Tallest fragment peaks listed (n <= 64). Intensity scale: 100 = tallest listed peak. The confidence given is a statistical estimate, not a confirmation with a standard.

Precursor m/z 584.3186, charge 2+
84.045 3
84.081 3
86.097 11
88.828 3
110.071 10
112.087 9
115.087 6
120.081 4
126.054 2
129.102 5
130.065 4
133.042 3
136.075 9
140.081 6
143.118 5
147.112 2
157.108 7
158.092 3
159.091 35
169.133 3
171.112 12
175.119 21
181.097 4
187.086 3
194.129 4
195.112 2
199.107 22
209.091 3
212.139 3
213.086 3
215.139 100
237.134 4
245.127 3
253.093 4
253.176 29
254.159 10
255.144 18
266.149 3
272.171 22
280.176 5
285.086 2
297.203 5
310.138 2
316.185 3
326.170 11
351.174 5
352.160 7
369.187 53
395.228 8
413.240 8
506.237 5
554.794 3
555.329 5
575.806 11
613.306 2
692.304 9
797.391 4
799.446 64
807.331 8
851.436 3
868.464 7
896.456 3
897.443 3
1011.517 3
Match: RPDPFPSVPR
Estimated confidence: 99%
PTMs: none
Molecular formula: C53H82N16O14
Precursor error: +2.6 ppm
Matched intensity: 42%
From protein: ADAMTS-like protein 4 (ADAMTSL4, Q6UY14)
Location: 298-307
Species: Homo sapiens
Order not fixed by the main ion series: P4-F5, P6-S7
Assignments:
y7 799.446
b3 369.187
y2 272.171
y1 175.119
y2-NH3 255.144
prec-NH3 2+ 575.806
b2 254.159
imm. R-NH3 112.087
y1-H2O 157.108
b3-NH3 352.160
a8 868.464
b3-H2O 351.174
y5 555.329
imm. F 120.081
b2-NH3 237.134
b7 797.391
y8-NH3 897.443
y1-NH3 158.092
b8 896.456
y9 1011.517
internal PDP 310.138
b5 613.306

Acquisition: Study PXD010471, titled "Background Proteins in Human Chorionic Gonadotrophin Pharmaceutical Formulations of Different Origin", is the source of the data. The sample was prepared from Homo sapiens. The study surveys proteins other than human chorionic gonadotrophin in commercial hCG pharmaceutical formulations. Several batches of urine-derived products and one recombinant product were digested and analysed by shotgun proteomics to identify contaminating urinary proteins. For digestion, trypsin was used. Acquired on Q Exactive with HCD.